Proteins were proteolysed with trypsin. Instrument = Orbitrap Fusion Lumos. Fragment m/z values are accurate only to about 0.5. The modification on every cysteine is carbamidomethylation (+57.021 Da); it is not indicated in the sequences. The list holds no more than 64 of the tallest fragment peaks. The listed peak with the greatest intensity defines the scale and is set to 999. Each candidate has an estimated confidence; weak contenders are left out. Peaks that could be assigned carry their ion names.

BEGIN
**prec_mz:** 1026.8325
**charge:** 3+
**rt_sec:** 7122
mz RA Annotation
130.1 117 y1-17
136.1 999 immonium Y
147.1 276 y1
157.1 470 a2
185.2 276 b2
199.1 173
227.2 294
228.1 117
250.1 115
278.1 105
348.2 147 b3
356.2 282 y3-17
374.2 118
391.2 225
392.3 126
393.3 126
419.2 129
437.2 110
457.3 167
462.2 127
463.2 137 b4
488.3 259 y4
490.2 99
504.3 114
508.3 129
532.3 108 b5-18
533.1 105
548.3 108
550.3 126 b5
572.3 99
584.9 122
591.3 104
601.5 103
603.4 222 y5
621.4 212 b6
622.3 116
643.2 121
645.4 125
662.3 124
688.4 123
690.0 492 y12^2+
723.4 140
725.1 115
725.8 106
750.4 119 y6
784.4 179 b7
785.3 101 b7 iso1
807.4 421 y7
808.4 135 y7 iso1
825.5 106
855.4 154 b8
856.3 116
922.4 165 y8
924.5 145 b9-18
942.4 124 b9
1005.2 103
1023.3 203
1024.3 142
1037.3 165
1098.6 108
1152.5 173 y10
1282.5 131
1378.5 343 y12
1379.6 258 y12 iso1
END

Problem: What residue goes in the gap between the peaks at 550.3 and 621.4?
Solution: Subtraction gives 71.1, which matches the residue mass of alanine (A) (71.0).

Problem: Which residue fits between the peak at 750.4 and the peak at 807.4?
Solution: A residue mass of 57.0, that of glycine (G), matches the observed gap of 57.0.

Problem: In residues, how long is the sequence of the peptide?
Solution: It has 28 residues.

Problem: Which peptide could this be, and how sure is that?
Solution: AIYDSAYASLINYLAAPEETDGFDDLIK
Estimated probability: 99%

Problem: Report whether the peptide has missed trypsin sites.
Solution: No missed sites.

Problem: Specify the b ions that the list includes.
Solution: b2, b3, b4, b5, b6, b7, b8 and b9.